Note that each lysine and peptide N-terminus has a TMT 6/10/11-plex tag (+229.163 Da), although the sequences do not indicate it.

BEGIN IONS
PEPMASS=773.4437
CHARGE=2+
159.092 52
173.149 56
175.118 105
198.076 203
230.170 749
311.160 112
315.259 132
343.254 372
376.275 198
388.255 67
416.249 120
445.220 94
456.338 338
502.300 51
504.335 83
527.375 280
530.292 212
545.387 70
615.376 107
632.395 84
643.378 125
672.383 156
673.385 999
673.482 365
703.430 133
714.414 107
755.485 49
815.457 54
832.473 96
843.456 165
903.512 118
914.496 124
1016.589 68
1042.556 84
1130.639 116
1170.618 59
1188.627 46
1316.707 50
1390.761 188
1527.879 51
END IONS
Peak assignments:
376.28  y1
504.34  y2
632.40  y3
703.43  y4
832.47  y5
903.51  y6
1016.59  y7
1130.64  y8
416.25  b1
530.29  b2
643.38  b3
714.41  b4
843.46  b5
914.50  b6
1042.56  b7
1170.62  b8
388.26  a1
502.30  a2
615.38  a3
815.46  a5
159.09  imm W
230.17  tag ion
Assignment: WNLAEAQQK
Est. probability: 99%
Formula: C64[13C]8H114N16[15N]2O19; Theoretical neutral mass: 1544.8717 Da; Protein: Hsp90 co-chaperone Cdc37-like 1 (CDC37L1, A0A8I3P0H8); Taxon: Canis lupus; Neutral mass: 1544.873 Da; Order not fixed by the main ion series: none

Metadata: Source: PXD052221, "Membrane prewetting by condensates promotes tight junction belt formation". Sample organism: Canis lupus familiaris. The sample: strain: MDCK-II. The protein sample was treated with trypsin for digestion. The experiment used Orbitrap Fusion Lumos as its mass spectrometer.